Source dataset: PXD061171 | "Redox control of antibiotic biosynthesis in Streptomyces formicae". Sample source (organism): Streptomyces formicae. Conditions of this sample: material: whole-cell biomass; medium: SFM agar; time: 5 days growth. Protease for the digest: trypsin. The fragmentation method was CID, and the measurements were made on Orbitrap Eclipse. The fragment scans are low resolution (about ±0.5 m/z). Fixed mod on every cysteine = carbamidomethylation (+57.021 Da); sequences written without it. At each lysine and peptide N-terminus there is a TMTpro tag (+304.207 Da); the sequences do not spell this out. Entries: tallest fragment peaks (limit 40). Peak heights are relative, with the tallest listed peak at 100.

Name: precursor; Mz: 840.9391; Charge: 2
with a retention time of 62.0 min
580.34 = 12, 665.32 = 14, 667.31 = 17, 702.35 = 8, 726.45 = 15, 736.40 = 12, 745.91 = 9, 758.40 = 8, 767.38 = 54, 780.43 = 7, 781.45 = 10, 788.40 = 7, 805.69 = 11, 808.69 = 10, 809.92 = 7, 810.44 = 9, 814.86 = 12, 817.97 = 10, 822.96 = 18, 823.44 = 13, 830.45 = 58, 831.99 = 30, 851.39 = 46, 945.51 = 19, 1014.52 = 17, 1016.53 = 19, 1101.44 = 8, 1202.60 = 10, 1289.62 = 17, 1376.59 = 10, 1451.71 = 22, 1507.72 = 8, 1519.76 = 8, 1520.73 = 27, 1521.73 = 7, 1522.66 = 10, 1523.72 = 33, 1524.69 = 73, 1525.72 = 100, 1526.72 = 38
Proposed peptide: SSWADYSKE (confidence 0.99)
Mods: only the fixed ones
Molecular formula: C63[13C]14H115N13[15N]4O24
Theoretical neutral mass: 1679.8652 Da
Precursor mass error: -0.9 ppm
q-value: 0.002
Observed mass: 1679.864 Da
Peptide ends: one end was not made by the enzyme
Residues whose order the peaks leave open: none
Annotated peaks: y4 830.45; b8^2 767.38; b5 851.39; prec-H2O^2 831.99; y6 1016.53; y5 945.51; y3 667.31; y8 1289.62; b6 1014.52; b3 665.32; a5 823.44; y2 580.34; b4 736.40; y7 1202.60; b7 1101.44